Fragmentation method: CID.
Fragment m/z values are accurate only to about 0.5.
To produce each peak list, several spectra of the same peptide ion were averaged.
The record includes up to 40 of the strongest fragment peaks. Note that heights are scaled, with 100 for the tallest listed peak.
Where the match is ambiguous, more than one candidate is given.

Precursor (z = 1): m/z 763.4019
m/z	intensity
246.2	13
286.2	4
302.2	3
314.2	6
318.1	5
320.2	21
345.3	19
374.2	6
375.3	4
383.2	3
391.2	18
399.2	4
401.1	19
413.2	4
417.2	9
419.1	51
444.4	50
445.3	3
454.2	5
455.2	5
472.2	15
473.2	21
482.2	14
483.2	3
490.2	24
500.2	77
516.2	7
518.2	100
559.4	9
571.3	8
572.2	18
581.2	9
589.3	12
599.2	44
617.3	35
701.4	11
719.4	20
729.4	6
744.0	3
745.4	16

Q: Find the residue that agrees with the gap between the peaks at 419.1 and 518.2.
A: The two peaks differ by 99.1; this matches valine (V), residue mass 99.1.

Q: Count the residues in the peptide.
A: Length: 7 residues.

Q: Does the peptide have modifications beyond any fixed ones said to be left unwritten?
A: Nope.

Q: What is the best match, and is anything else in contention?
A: TCDVVVK, probability 99%

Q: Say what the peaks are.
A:
* 246.2 = y2
* 320.2 = b3
* 345.3 = y3
* 391.2 = a4
* 401.1 = b4-H2O
* 419.1 = b4
* 444.4 = y4
* 445.3 = y4+i
* 490.2 = a5
* 500.2 = b5-H2O
* 518.2 = b5
* 559.4 = y5
* 589.3 = a6
* 599.2 = b6-H2O
* 617.3 = b6
* 745.4 = p-H2O